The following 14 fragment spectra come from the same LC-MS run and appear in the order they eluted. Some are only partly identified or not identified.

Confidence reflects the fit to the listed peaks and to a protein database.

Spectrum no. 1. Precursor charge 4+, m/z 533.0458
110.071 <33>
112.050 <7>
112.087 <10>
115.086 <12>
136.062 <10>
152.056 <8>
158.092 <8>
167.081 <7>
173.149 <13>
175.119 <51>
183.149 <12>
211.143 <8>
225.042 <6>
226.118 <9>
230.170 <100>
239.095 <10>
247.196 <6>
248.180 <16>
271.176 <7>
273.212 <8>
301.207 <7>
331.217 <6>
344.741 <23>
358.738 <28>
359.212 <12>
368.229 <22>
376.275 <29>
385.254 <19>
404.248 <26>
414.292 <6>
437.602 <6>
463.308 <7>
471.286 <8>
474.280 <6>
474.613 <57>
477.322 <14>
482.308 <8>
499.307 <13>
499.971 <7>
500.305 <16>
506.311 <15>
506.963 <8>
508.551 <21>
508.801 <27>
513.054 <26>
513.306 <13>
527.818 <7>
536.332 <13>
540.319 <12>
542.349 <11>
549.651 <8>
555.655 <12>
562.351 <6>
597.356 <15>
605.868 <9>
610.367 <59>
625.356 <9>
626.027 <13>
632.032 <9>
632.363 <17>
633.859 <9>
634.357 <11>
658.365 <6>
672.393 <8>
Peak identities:
- y1 +R, 175.119
- y3 +PL, 385.254
- y5 +PQ, 610.367
- b1 +[+229.1629]-E, 359.212
- b2^2+ +K[+229.1629], 358.738
- b5^2+ +PPS, 499.307
- b6^2+ +G, 527.818
- b7^2+ +R, 605.868
- b7^3+, 404.248
- y1-NH3, 158.092
- y2-NH3, 271.176
- y3-NH3, 368.229
- y12-H3PO4^2+, 658.365
- b7-NH3^2+, 597.356
- a1, 331.217
- p-H3PO4^4+, 508.551
- imm R-NH3, 112.087
- whole tag, 230.170
- p-H3PO4^4+ isotope, 508.801
Peptide call: [+229.1629]-EK[+229.1629]PPSGRQT[+79.9663]PQPLR
Match probability: 0.98
PTMs: a TMT 6/10/11-plex tag on the N-terminus, a TMT 6/10/11-plex tag on K2 and phosphorylation on T9; Source protein: Rho GTPase-activating protein 21 (ARHGAP21, Q5T5U3); Taxon: Homo sapiens

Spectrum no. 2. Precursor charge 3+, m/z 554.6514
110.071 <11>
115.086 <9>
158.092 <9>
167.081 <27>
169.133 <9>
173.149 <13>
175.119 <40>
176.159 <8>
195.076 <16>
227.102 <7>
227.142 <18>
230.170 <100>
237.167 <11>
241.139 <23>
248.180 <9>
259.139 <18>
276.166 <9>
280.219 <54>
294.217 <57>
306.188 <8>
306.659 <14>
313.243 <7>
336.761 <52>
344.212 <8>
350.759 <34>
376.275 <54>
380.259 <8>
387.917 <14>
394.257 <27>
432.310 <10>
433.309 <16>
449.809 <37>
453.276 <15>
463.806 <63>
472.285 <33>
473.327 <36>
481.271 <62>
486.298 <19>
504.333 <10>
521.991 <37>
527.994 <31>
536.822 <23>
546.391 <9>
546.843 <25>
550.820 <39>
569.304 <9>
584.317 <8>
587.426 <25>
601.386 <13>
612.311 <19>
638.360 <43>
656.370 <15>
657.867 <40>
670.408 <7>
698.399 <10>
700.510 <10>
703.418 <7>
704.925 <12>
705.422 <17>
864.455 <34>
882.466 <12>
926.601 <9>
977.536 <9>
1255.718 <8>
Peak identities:
- y1 +R, 175.119
- y2 +T, 276.166
- y4 +PV, 472.285
- b1 +[+229.1629]-K[+229.1629], 587.426
- b1^2+, 294.217
- b2 +I, 700.510
- b2^2+, 350.759
- b4 +PE, 926.601
- b4^2+, 463.806
- y1-NH3, 158.092
- y2-NH3, 259.139
- y6-H3PO4, 638.360
- y8-H3PO4, 864.455
- y9-H3PO4, 977.536
- b6-H3PO4^2+, 546.843
- p-H3PO4^3+, 521.991
- whole tag, 230.170
Peptide call: [+229.1629]-K[+229.1629]IPEPS[+79.9663]PVTR
Match probability: 0.99
PTMs: a TMT 6/10/11-plex tag on the N-terminus, a TMT 6/10/11-plex tag on K1 and phosphorylation on S6; Source protein: Kinesin-like protein KIF21A (KIF21A, Q7Z4S6); Taxon: Homo sapiens

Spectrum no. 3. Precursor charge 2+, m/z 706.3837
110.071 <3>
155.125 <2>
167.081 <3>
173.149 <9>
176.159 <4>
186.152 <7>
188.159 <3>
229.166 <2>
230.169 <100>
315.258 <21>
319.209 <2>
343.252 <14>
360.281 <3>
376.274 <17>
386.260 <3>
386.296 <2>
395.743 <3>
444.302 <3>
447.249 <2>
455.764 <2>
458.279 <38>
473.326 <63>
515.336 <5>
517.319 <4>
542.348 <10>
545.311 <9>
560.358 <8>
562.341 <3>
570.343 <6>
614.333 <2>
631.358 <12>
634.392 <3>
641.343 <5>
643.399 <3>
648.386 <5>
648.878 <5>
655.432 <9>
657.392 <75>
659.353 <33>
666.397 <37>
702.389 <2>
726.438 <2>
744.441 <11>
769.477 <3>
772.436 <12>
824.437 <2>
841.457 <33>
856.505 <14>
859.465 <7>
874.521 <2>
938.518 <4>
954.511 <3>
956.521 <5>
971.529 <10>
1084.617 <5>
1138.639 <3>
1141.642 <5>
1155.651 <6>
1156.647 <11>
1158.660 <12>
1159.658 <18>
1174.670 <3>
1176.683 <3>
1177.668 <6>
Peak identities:
- y1 +K[+229.1629], 376.274
- y2 +P, 473.326
- b1 +[+229.1629]-I, 343.252
- b2 +D, 458.279
- b3 +S, 545.311
- b4 +N, 659.353
- b5 +I, 772.436
- y3-H3PO4, 542.348
- y4-H3PO4, 655.432
- y5-H3PO4, 769.477
- y6-H3PO4, 856.505
- y7-H3PO4, 971.529
- b4-H2O, 641.343
- b6-H3PO4, 841.457
- b7-H3PO4, 938.518
- a1, 315.258
- a3, 517.319
- a4, 631.358
- a5, 744.441
- p-H3PO4^2+, 657.392
- whole tag, 230.169
Peptide call: [+229.1629]-IDSNIS[+79.9663]PK[+229.1629]
Match probability: 0.99
PTMs: a TMT 6/10/11-plex tag on the N-terminus, phosphorylation on S6 and a TMT 6/10/11-plex tag on K8; Source protein: ESF1 homolog (ESF1, Q9H501); Taxon: Homo sapiens

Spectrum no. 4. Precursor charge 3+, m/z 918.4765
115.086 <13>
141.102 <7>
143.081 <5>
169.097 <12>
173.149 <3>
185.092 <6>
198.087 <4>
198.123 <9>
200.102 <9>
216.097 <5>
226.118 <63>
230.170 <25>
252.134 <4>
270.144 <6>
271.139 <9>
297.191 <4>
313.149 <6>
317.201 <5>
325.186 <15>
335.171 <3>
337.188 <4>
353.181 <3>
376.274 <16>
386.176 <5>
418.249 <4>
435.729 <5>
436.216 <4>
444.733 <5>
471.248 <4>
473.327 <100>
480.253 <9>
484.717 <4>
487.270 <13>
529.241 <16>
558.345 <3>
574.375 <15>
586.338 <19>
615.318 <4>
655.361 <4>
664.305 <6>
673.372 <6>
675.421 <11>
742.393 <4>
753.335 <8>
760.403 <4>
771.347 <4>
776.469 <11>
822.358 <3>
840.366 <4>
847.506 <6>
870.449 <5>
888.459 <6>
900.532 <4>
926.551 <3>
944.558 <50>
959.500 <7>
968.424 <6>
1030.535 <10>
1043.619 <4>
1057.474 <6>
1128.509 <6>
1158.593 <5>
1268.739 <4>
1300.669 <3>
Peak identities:
- y1 +K[+229.1629], 376.274
- y2 +P, 473.327
- y3 +T, 574.375
- y4 +T, 675.421
- y5 +T, 776.469
- y6 +A, 847.506
- y7 +P, 944.558
- y8 +V, 1043.619
- y10 +PQ, 1268.739
- b1 +[+229.1629]-S, 317.201
- b2 +T, 418.249
- b5 +S[+79.9663]VS, 771.347
- b8 +SQA, 1057.474
- b9 +A, 1128.509
- y7-H2O, 926.551
- b3-H3PO4, 487.270
- b5-H3PO4, 673.372
- b5-H2O, 753.335
- b6-H3PO4, 760.403
- b6-H2O, 840.366
- b7-H3PO4, 888.459
- b7-H2O, 968.424
- b8-H3PO4, 959.500
- b9-H3PO4, 1030.535
- b10-H3PO4, 1158.593
- b12-H3PO4, 1300.669
- AA-CO internal, 115.086
- PA-CO internal, 141.102
- AA internal, 143.081
- PA internal, 169.097
- SP internal, 185.092
- SQ-H2O internal, 198.087
- PQ-CO internal, 198.123
- QA internal, 200.102
- SQ internal, 216.097
- PQ internal, 226.118
- PAT-H2O internal, 252.134
- PAT internal, 270.144
- QAA internal, 271.139
- SPQ internal, 313.149
- PQV internal, 325.186
- whole tag, 230.170
Peptide call: [+229.1629]-STS[+79.9663]VSSQAAQAASPQVPATTTPK[+229.1629]
Match probability: 0.95
PTMs: a TMT 6/10/11-plex tag on the N-terminus, phosphorylation on S3 and a TMT 6/10/11-plex tag on K23; Source protein: Dystonin (DST, Q03001); Taxon: Homo sapiens

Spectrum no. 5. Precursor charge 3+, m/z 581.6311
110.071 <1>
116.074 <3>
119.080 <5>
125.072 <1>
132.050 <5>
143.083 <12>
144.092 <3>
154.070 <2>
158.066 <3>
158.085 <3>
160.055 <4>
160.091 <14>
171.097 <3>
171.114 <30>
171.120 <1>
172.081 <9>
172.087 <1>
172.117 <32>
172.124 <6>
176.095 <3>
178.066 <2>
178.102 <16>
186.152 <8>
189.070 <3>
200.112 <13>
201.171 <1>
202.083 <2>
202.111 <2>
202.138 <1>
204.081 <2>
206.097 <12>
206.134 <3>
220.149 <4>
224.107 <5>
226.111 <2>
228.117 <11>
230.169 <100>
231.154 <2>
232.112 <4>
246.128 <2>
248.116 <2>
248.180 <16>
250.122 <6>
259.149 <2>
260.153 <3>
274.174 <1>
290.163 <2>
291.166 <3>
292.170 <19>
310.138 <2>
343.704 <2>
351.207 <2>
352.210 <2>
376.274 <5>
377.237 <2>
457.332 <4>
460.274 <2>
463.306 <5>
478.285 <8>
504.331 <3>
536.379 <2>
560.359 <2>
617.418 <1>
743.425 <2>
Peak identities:
- y1 +K[+229.1629], 376.274
- y2 +S, 463.306
- y3 +P, 560.359
- b1 +[+229.1629]-F, 377.237
- b2 +T, 478.285
- b5 +PPA, 743.425
- y5-H3PO4^2+, 343.704
- b2-H2O, 460.274
- whole tag, 230.169
Peptide call: [+229.1629]-FTPPAESGS[+79.9663]PSK[+229.1629]
Match probability: 0.80
Other contenders: [+229.1629]-FTPPAES[+79.9663]GSPSK[+229.1629] (prob. 0.10)
The fragments leave the site open.
Source protein: Ras-associated and pleckstrin homology domains-containing protein 1 (RAPH1, Q70E73); Taxon: Homo sapiens

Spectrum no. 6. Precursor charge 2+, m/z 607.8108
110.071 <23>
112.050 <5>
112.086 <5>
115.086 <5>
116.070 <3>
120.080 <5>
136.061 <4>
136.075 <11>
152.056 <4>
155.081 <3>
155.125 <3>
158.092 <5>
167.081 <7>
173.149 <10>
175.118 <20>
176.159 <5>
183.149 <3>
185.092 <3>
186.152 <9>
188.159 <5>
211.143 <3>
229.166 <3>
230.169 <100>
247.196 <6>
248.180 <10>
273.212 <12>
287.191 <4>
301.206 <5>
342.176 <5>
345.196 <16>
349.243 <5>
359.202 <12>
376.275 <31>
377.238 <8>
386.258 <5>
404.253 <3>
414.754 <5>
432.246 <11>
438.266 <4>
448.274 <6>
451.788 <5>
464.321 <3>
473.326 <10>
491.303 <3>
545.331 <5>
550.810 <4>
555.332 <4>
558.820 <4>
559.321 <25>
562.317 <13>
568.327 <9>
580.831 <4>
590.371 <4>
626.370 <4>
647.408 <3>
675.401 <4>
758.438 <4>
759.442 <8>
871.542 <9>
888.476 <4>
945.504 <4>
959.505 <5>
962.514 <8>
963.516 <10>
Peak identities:
- y1 +R, 175.118
- y3 +PS, 359.202
- b1 +[+229.1629]-F, 377.238
- b2 +A, 448.274
- b3 +N, 562.317
- b4 +L, 675.401
- y1-NH3, 158.092
- y3-NH3, 342.176
- b5-H3PO4, 758.438
- a1, 349.243
- a4, 647.408
- p-H3PO4^2+, 558.820
- imm R-NH3, 112.086
- imm F, 120.080
- whole tag, 230.169
Peptide call: [+229.1629]-FANLT[+79.9663]PSR
Match probability: 0.99
PTMs: a TMT 6/10/11-plex tag on the N-terminus and phosphorylation on T5; Source protein: Protein transport protein Sec16A (SEC16A, O15027); Taxon: Homo sapiens
Apparently also in the isolation window: [+229.1629]-DPLAVDK[+229.1629], charge 2, m/z 608.37; its peaks: y1 376.275, y2 491.303, b3 555.332, y3 590.371, b4 626.370, y6 871.542

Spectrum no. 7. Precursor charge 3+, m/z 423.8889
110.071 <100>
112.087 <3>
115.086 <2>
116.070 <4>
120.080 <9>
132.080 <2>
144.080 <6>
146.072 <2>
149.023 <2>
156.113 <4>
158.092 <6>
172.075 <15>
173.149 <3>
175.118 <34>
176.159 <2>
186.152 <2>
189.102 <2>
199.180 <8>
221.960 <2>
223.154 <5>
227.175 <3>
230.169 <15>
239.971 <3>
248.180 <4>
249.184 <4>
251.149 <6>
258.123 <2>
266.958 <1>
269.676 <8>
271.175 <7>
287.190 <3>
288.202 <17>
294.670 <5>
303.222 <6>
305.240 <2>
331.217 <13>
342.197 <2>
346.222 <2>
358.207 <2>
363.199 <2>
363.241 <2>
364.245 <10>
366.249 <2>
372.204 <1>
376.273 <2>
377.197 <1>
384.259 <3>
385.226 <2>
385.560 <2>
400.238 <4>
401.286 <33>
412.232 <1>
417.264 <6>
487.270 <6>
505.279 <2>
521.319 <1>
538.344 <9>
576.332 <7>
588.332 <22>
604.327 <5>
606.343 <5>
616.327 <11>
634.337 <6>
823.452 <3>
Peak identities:
- y1 +R, 175.118
- y2 +L, 288.202
- y3 +L, 401.286
- y4 +H, 538.344
- y4^2+, 269.676
- b1 +[+229.1629]-T, 331.217
- y1-NH3, 158.092
- y2-NH3, 271.175
- y3-NH3, 384.259
- y4-NH3, 521.319
- b2-H3PO4, 400.238
- b3-H3PO4, 487.270
- b4-H3PO4, 634.337
- a1, 303.222
- LL-CO internal, 199.180
- HL-CO internal, 223.154
- LL internal, 227.175
- HL internal, 251.149
- imm H, 110.071
- imm R-NH3, 112.087
- imm F, 120.080
- whole tag, 230.169
Peptide call: [+229.1629]-TS[+79.9663]SFHLLR
Match probability: 0.65
Other contenders: [+229.1629]-TSS[+79.9663]FHLLR (prob. 0.30)
The fragments leave the site open.
Source protein: Proline-rich protein 12 (PRR12, Q9ULL5); Taxon: Homo sapiens

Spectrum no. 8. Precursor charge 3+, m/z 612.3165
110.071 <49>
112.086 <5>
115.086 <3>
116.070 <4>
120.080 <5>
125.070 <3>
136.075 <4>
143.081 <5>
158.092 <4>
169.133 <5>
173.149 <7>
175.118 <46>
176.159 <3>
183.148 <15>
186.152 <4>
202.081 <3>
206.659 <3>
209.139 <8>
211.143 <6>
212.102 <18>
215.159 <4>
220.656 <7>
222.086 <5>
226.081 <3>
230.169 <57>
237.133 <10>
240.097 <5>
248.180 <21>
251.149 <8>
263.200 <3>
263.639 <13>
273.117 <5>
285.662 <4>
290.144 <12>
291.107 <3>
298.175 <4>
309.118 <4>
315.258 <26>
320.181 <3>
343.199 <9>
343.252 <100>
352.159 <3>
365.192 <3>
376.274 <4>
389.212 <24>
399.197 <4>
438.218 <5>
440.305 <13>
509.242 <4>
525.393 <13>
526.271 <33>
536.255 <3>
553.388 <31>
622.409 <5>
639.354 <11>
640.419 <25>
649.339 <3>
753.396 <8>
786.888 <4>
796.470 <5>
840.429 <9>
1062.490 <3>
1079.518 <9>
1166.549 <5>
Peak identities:
- y1 +R, 175.118
- y2 +D, 290.144
- y3 +V, 389.212
- y4 +H, 526.271
- y4^2+, 263.639
- y5 +L, 639.354
- y5^2+, 320.181
- y6 +N, 753.396
- y7 +S, 840.429
- b1 +[+229.1629]-L, 343.252
- b2 +P, 440.305
- b3 +I, 553.388
- b4 +S, 640.419
- y1-NH3, 158.092
- y2-NH3, 273.117
- y4-NH3, 509.242
- b4-H2O, 622.409
- b6-H3PO4, 796.470
- a1, 315.258
- a3, 525.393
- PI-CO internal, 183.148
- SN internal, 202.081
- HV-CO internal, 209.139
- PI internal, 211.143
- HV internal, 237.133
- LH internal, 251.149
- PIS internal, 298.175
- HVD internal, 352.159
- NLH internal, 365.192
- imm H, 110.071
- imm R-NH3, 112.086
- whole tag, 230.169
Peptide call: [+229.1629]-LPISSS[+79.9663]TSNLHVDR
Match probability: 0.55
Other contenders: [+229.1629]-LPISS[+79.9663]STSNLHVDR (prob. 0.25); [+229.1629]-LPISSST[+79.9663]SNLHVDR (prob. 0.15)
The fragments leave the site open.
Source protein: Tetratricopeptide repeat protein 7B (TTC7B, Q86TV6); Taxon: Homo sapiens

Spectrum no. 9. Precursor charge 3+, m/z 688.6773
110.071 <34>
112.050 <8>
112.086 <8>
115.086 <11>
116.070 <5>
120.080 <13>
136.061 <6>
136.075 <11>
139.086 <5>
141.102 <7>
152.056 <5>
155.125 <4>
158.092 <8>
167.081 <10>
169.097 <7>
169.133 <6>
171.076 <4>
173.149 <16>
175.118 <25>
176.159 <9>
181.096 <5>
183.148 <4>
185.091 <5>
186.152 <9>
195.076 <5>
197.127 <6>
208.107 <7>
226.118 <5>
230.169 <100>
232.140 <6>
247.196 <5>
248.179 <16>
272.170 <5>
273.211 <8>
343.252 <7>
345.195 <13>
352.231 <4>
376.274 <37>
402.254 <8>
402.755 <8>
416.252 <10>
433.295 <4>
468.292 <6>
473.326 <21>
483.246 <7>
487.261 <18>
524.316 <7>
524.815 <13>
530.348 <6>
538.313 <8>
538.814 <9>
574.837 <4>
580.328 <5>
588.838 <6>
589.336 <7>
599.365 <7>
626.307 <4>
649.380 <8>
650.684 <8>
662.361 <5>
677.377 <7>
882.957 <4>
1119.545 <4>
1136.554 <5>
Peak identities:
- y1 +R, 175.118
- y2 +G, 232.140
- y5 +PAS, 487.261
- b1 +[+229.1629]-D, 345.195
- b3^2+ +K[+229.1629]E, 416.252
- b5^2+ +PF, 538.313
- b6^2+ +T, 588.838
- b7^2+ +F, 662.361
- y1-NH3, 158.092
- b6-NH3^2+, 580.328
- imm R-NH3, 112.086
- imm F, 120.080
- whole tag, 230.169
- b5^2+ isotope, 538.814
- b6^2+ isotope, 589.336
Peptide call: [+229.1629]-DK[+229.1629]EPFTFSS[+79.9663]PASGR
Match probability: 0.80
Other contenders: [+229.1629]-DK[+229.1629]EPFTFS[+79.9663]SPASGR (prob. 0.15)
The fragments leave the site open.
Source protein: Transcription initiation factor TFIID subunit 2 (TAF2, Q6P1X5); Taxon: Homo sapiens

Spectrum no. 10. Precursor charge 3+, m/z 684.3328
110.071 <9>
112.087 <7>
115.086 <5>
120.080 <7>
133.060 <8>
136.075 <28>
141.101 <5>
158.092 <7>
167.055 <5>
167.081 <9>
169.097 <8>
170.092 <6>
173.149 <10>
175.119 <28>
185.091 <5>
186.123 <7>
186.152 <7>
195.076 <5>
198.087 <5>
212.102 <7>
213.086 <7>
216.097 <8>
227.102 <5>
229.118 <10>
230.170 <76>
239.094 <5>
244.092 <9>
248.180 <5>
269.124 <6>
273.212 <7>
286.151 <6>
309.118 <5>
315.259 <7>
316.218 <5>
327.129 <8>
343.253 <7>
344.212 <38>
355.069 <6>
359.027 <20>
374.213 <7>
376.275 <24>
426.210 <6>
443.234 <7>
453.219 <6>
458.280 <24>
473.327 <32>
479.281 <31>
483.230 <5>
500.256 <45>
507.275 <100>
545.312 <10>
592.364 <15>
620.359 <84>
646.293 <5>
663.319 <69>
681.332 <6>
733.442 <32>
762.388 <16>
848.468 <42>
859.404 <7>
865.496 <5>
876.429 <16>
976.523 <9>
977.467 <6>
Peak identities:
- y1 +R, 175.119
- y3 +AQ, 374.213
- b1 +[+229.1629]-N, 344.212
- b2 +Y, 507.275
- b3 +I, 620.359
- b4 +L, 733.442
- b5 +D, 848.468
- b6 +Q, 976.523
- y1-NH3, 158.092
- y2-NH3, 286.151
- y4-H3PO4, 443.234
- y5-H3PO4, 500.256
- y6-H3PO4, 663.319
- y7-H3PO4, 762.388
- y8-H3PO4, 876.429
- a1, 316.218
- a2, 479.281
- a3, 592.364
- TN-H2O internal, 198.087
- TN internal, 216.097
- LD internal, 229.118
- DQ internal, 244.092
- imm R-NH3, 112.087
- imm Y, 136.075
- whole tag, 230.170
Peptide call: [+229.1629]-NYILDQTNVYGS[+79.9663]AQR
Match probability: 0.99
PTMs: a TMT 6/10/11-plex tag on the N-terminus and phosphorylation on S12; Source protein: Heterogeneous nuclear ribonucleoprotein U-like protein 1 (HNRNPUL1, Q9BUJ2); Taxon: Homo sapiens

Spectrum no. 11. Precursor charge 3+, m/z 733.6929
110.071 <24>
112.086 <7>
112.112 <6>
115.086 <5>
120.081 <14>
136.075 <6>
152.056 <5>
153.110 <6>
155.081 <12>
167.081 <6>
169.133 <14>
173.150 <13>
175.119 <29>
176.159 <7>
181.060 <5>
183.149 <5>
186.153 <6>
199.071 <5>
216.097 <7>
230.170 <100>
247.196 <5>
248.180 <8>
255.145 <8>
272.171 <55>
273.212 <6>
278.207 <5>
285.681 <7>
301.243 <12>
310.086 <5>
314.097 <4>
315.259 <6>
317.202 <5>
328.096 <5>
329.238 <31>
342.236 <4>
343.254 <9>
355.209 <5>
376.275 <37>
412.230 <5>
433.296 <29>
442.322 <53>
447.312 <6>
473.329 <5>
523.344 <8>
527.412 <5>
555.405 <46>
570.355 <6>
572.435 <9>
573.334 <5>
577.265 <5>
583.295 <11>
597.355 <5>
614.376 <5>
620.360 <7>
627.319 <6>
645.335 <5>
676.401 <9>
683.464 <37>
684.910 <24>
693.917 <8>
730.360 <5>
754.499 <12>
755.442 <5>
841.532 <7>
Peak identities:
- y1 +R, 175.119
- y2 +P, 272.171
- b1 +[+229.1629]-V, 329.238
- b2 +L, 442.322
- b3 +L, 555.405
- b4 +Q, 683.464
- b5 +A, 754.499
- b6 +S, 841.532
- y2-NH3, 255.145
- y3-H3PO4, 355.209
- y6-H3PO4, 627.319
- a1, 301.243
- a3, 527.412
- imm R-NH3, 112.086
- imm F, 120.081
- whole tag, 230.170
Peptide call: [+229.1629]-VLLQASQDENFGNTT[+79.9663]PR
Match probability: 0.95
PTMs: a TMT 6/10/11-plex tag on the N-terminus and phosphorylation on T15; Source protein: Nuclear pore complex protein Nup107 (NUP107, P57740); Taxon: Homo sapiens

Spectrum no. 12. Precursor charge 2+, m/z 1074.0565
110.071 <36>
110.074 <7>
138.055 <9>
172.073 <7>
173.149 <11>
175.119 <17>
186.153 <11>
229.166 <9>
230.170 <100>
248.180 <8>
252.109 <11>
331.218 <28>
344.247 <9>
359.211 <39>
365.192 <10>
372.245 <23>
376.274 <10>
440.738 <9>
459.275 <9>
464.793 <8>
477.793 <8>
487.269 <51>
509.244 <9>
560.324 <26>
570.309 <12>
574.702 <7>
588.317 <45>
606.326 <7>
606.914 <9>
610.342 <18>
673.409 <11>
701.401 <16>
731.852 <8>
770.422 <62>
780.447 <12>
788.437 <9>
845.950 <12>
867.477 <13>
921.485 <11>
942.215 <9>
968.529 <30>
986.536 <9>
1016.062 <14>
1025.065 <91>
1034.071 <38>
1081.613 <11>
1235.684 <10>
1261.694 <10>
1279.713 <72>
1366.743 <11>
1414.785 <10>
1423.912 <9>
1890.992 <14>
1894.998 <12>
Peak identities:
- y1 +R, 175.119
- y5, 610.342
- y7 +GL, 780.447
- y8 +S, 867.477
- y9 +T, 968.529
- y10 +I, 1081.613
- y12 +PT, 1279.713
- b1 +[+229.1629]-E, 359.211
- b2 +Q, 487.269
- b3 +T, 588.317
- b4 +L, 701.401
- y12-H2O, 1261.694
- b3-H2O, 570.309
- b5-H3PO4, 770.422
- b14-H3PO4^2+, 845.950
- a1, 331.218
- a2, 459.275
- a3, 560.324
- a4, 673.409
- p-H3PO4^2+, 1025.065
- HN internal, 252.109
- LHN internal, 365.192
- imm H, 110.071
- whole tag, 230.170
Peptide call: [+229.1629]-EQTLS[+79.9663]PTITSGLHNIAR
Match probability: 0.85
Other contenders: [+229.1629]-EQTLSPTIT[+79.9663]SGLHNIAR (prob. 0.05)
The fragments leave the site open.
PTMs: a TMT 6/10/11-plex tag on the N-terminus and phosphorylation on S5; Source protein: Protein transport protein Sec31A (SEC31A, O94979); Taxon: Homo sapiens

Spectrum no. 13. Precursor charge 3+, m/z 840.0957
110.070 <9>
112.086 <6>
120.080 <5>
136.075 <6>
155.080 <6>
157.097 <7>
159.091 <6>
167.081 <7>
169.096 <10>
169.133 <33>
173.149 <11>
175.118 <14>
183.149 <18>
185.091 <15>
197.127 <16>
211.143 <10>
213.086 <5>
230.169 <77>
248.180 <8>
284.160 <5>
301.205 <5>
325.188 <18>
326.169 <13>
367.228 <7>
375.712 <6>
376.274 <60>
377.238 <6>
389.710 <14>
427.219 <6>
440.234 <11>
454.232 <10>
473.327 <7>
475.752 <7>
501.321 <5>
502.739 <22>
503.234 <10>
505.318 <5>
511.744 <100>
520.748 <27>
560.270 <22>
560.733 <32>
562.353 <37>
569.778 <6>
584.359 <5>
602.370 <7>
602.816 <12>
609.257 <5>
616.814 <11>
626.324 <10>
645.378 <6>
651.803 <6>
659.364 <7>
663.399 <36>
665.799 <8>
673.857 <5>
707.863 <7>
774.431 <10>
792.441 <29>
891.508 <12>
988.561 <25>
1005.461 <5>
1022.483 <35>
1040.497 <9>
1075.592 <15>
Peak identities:
- y1 +K[+229.1629], 376.274
- y2 +W, 562.353
- y3 +T, 663.399
- y4 +E, 792.441
- y5 +V, 891.508
- y6 +P, 988.561
- y7 +S, 1075.592
- b1 +[+229.1629]-H, 367.228
- b7^2+, 560.733
- b8^2+ +P, 609.257
- b9^2+ +L, 665.799
- y4-H2O, 774.431
- b2-H2O, 505.318
- b4-H3PO4^2+, 325.188
- b5-H3PO4^2+, 389.710
- b6-H3PO4^2+, 454.232
- b7-H3PO4, 1022.483
- b7-H3PO4^2+, 511.744
- b8-H3PO4^2+, 560.270
- b9-H3PO4^2+, 616.814
- SP-CO internal, 157.097
- SP-H2O internal, 167.081
- PV-CO internal, 169.133
- PL-CO internal, 183.149
- SP internal, 185.091
- PV internal, 197.127
- PL internal, 211.143
- DP internal, 213.086
- SPV internal, 284.160
- DPL internal, 326.169
- PVET internal, 427.219
- imm H, 110.070
- imm R-NH3, 112.086
- imm W, 159.091
- whole tag, 230.169
Peptide call: [+229.1629]-HRGS[+79.9663]EEDPLLSPVETWK[+229.1629]
Match probability: 0.99
PTMs: a TMT 6/10/11-plex tag on the N-terminus, phosphorylation on S4 and a TMT 6/10/11-plex tag on K17; Source protein: Rho GTPase-activating protein 5 (ARHGAP5, Q13017); Taxon: Homo sapiens

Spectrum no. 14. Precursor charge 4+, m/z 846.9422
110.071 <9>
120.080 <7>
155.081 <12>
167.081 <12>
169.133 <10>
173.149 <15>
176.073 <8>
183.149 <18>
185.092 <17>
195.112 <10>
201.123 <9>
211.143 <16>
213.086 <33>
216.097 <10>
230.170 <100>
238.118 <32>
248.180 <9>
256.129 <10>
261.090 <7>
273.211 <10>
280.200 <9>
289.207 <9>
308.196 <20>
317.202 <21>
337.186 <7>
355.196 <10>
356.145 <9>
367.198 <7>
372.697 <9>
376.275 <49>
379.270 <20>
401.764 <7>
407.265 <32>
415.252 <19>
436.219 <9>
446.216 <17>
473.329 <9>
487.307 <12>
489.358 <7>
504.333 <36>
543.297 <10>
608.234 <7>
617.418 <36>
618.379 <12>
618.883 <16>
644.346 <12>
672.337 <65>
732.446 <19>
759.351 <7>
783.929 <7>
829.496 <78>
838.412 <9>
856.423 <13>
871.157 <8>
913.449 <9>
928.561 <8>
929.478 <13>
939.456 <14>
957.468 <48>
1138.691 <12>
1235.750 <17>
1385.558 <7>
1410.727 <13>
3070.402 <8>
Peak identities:
- y1 +K[+229.1629], 376.275
- y2 +Q, 504.333
- y3 +I, 617.418
- y4 +D, 732.446
- y5 +P, 829.496
- y5^2+, 415.252
- y6 +V, 928.561
- y8 +PI, 1138.691
- y9 +P, 1235.750
- y9^2+, 618.379
- b1 +[+229.1629]-S, 317.202
- b3 +PE, 543.297
- b4 +E, 672.337
- b6 +PS, 856.423
- b7 +T, 957.468
- b12, 1410.727
- y2-NH3, 487.307
- b6-H2O, 838.412
- b7-H2O, 939.456
- a1, 289.207
- a4, 644.346
- a7, 929.478
- PG internal, 155.081
- PS-H2O internal, 167.081
- PI-CO internal, 183.149
- PS internal, 185.092
- PP internal, 195.112
- TV internal, 201.123
- PI internal, 211.143
- PD internal, 213.086
- TPG-H2O internal, 238.118
- TPG internal, 256.129
- PPI internal, 308.196
- PGTV internal, 355.196
- PEE internal, 356.145
- PPIV internal, 407.265
- whole tag, 230.170
- y9^2+ isotope, 618.883
Peptide call: [+229.1629]-SPEEPSTPGTVVSS[+79.9663]PSISTPPIVPDIQK[+229.1629]
Match probability: 0.45
Other contenders: [+229.1629]-SPEEPSTPGTVVSSPSIST[+79.9663]PPIVPDIQK[+229.1629] (prob. 0.20); [+229.1629]-SPEEPSTPGTVVSSPS[+79.9663]ISTPPIVPDIQK[+229.1629] (prob. 0.10); [+229.1629]-SPEEPSTPGTVVSSPSIS[+79.9663]TPPIVPDIQK[+229.1629] (prob. 0.10); another sequence or form (prob. 0.15)
The fragments leave the site open.
Source protein: Pre-mRNA cleavage complex 2 protein Pcf11 (PCF11, O94913); Taxon: Homo sapiens

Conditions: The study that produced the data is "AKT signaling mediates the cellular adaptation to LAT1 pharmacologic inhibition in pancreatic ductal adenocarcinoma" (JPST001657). Organism: Homo sapiens. The protease here was trypsin. Acquired on Q Exactive.